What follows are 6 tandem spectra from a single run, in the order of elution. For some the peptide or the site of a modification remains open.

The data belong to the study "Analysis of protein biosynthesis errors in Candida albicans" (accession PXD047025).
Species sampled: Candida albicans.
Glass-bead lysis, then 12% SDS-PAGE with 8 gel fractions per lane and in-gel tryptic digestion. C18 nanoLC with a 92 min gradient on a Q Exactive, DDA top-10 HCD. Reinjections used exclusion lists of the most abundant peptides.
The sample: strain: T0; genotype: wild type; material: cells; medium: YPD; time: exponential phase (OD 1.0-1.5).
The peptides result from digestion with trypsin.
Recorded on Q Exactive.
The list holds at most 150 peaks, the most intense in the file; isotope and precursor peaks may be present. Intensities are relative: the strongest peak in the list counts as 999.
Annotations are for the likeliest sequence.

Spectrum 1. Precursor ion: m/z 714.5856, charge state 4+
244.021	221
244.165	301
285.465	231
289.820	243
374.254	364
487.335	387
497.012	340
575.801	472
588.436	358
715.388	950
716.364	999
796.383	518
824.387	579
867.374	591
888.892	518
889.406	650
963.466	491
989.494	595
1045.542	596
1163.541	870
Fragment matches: 374.254 y3, 487.335 y4, 989.494 y8, 824.387 y14++, 888.892 y15++, 867.374 b7
Likeliest peptide: TYKEESELVEGEENTQSDQD[Carbamidomethyl]IARK 0.20; TYKEESELVEGEENTQSD[Carbamidomethyl]QDIARK 0.20; something unlisted 0.60
The site of the modification is ambiguous.

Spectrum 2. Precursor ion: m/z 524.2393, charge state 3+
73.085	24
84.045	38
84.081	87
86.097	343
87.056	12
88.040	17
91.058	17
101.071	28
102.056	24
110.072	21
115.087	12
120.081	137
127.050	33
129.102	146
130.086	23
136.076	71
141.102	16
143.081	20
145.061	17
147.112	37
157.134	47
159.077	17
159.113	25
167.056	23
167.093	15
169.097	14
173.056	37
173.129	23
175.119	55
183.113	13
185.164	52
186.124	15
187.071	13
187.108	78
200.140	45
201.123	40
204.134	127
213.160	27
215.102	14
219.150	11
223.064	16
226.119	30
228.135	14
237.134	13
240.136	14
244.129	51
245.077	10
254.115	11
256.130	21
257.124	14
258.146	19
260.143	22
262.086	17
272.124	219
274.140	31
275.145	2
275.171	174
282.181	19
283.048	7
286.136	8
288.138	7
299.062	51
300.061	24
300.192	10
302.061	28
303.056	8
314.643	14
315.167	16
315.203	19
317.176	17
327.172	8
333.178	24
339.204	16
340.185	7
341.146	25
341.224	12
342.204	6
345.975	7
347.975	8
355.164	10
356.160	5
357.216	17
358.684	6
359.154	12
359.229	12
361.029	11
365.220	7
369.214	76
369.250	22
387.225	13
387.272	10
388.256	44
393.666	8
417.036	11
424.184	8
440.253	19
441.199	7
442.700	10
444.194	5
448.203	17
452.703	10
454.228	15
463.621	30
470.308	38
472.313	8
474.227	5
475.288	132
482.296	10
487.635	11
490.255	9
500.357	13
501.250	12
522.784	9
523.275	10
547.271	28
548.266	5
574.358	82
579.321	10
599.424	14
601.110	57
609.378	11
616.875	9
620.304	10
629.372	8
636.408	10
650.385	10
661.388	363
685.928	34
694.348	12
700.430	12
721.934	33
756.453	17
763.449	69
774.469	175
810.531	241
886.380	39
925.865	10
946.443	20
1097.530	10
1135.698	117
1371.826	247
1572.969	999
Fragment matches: 147.112 y1, 333.178 y2, 167.093 y2++, 448.203 y3, 547.271 y4, 274.140 y4++, 694.348 y5, 186.124 b2, 129.102 y1-H2O, 130.086 y1-NH3, 315.167 y2-H2O, 169.097 b2-NH3, 84.045 imm(E-H2O), 84.081 imm(K-NH3), 87.056 imm(N), 88.040 imm(D), 102.056 imm(E), 120.081 imm(F)
Likeliest peptide: GKDNFADEFVDE[Carbamidomethyl]K 0.35; something unlisted 0.65

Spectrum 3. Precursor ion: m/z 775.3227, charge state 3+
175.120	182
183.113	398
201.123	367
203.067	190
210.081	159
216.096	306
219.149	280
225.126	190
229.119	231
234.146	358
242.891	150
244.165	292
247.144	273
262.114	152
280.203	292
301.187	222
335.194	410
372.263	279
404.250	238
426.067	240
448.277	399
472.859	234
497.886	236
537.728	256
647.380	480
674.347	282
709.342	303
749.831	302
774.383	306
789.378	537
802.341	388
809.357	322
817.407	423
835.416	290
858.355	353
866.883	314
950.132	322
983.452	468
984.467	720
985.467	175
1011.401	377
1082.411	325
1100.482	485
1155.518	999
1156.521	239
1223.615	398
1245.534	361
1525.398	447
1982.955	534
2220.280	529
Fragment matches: 175.120 y1, 674.347 y5, 789.378 y6, 983.452 y8, 1155.518 y9, 809.357 y13++, 866.883 y14++, 1011.401 y17++, 216.096 b3, 858.355 y14-NH3++, 1156.521 y9 iso1
Likeliest peptide: SAGSDSSDSDLFD[Carbamidomethyl]GHDEEQIR 0.20; SAGSDSSDSD[Carbamidomethyl]LFDGHDEEQIR 0.15; something unlisted 0.65
The site of the modification is ambiguous.

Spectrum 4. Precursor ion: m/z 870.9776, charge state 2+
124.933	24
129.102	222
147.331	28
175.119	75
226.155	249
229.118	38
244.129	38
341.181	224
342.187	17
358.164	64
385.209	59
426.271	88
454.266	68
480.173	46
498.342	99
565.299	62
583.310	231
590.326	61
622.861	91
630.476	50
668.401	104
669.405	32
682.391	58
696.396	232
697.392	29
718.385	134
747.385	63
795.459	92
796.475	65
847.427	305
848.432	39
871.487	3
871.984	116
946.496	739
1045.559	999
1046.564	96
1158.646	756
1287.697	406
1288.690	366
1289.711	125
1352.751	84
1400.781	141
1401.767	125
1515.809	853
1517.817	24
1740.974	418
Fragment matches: 175.119 y1, 590.326 y5, 718.385 y6, 847.427 y7, 946.496 y8, 1045.559 y9, 1158.646 y10, 1287.697 y11, 1400.781 y12, 1515.809 y13, 226.155 b2, 341.181 b3, 454.266 b4, 583.310 b5, 696.396 b6, 795.459 b7, 565.299 b5-H2O, 426.271 a4, 668.401 a6, 229.118 internal DI, 244.129 internal KD, 342.187 b3 iso1, 669.405 a6 iso1, 848.432 y7 iso1, 1046.564 y9 iso1, 1288.690 y11 iso1
Likeliest peptide: PKDIEIVVEQTQVSR 0.99
Backbone bonds with an ion: 10 of 14 | Taxon: Candida albicans | Order not fixed by the main ion series: P1-K2, T11-S14

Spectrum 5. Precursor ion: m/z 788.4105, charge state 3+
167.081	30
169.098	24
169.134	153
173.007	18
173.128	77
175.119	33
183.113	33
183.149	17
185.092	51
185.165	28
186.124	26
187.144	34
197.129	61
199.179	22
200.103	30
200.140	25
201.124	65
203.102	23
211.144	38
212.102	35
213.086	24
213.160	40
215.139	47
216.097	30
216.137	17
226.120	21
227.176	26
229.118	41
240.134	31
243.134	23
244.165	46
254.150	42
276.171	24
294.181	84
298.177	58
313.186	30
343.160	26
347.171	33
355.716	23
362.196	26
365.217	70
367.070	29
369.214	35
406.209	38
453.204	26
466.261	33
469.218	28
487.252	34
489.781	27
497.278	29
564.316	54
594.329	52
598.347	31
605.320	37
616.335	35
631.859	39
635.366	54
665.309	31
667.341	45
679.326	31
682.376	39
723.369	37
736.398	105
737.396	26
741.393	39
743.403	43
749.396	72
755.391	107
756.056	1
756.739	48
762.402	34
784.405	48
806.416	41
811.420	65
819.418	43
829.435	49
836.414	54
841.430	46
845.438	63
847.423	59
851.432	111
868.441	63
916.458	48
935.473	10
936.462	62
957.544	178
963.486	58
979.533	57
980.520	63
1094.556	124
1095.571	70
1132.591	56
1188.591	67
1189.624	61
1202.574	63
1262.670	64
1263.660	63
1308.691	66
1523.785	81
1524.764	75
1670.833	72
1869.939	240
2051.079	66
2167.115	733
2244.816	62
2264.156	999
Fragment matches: 365.217 y3, 183.113 y3++, 564.316 y5, 635.366 y6, 736.398 y7, 851.432 y8, 979.533 y9, 1094.556 y10, 1308.691 y12, 1523.785 y14, 762.402 y14++, 1670.833 y15, 1869.939 y17, 935.473 y17++, 2167.115 y20, 2264.156 y21, 1132.591 y21++, 755.391 y21+++, 197.129 b2, 294.181 b3, 1189.624 y11-H2O, 276.171 b3-H2O, 169.134 a2, 167.081 internal PS-H2O, 173.128 internal SI-CO, 185.092 internal PS, 187.144 internal TL-CO, 200.103 internal AQ, 201.124 internal SI, 215.139 internal TL, 216.097 internal SQ, 229.118 internal LD, 298.177 internal PSI, 313.186 internal IAQ, 347.171 internal AQF, 369.214 internal PSIA, 594.329 internal PPSIAQ, 737.396 y7 iso1
Likeliest peptide: VPPSIAQFSQTLDKN[Deamidated]TAAQAFK 0.99
Backbone bonds with an ion: 14 of 21 | Order not fixed by the main ion series: S4-I5, A6-Q7, S9-Q10, T11-L12, A18-Q19, A20-K22

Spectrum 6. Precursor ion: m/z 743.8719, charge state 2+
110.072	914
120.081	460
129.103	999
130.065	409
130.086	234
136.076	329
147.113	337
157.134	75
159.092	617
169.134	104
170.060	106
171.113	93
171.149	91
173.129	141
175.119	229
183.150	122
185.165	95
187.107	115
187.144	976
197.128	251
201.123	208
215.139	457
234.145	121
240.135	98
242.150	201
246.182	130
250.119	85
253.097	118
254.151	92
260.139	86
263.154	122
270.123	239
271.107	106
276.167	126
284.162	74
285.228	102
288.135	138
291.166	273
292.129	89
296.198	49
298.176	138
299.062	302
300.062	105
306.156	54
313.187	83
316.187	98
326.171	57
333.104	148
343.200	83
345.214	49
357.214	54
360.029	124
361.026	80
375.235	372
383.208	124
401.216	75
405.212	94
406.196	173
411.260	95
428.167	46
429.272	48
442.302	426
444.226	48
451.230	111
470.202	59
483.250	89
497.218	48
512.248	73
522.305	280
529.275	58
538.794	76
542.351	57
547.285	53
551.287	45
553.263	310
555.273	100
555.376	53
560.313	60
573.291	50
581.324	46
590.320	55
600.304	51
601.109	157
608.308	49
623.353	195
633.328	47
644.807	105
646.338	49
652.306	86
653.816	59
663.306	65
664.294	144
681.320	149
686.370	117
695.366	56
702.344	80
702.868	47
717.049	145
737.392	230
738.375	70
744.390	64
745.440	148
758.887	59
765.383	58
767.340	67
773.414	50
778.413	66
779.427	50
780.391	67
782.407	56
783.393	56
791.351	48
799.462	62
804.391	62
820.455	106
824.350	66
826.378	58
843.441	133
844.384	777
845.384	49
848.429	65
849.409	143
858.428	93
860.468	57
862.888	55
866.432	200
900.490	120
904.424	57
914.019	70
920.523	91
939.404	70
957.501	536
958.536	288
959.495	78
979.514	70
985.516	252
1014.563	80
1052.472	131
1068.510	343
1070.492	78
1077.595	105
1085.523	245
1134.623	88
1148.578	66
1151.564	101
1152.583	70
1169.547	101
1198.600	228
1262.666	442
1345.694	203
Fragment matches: 147.113 y1, 234.145 y2, 291.166 y3, 406.196 y4, 553.263 y5, 681.320 y6, 844.384 y7, 1085.523 y9, 1198.600 y10, 288.135 b2, 401.216 b3, 529.275 b4, 129.103 y1-H2O, 130.086 y1-NH3, 663.306 y6-H2O, 664.294 y6-NH3, 826.378 y7-H2O, 1068.510 y9-NH3, 270.123 b2-H2O, 383.208 b3-H2O, 512.248 b4-NH3, 260.139 a2, 343.200 internal TLQ, 405.212 internal QIY, 120.081 imm(F), 136.076 imm(Y), 159.092 imm(W), 845.384 y7 iso1
Likeliest peptide: WTLQIYQFDGSK via the M+1 peak 0.99
Backbone bonds with an ion: 10 of 11 | Taxon: Candida albicans | Order not fixed by the main ion series: W1-T2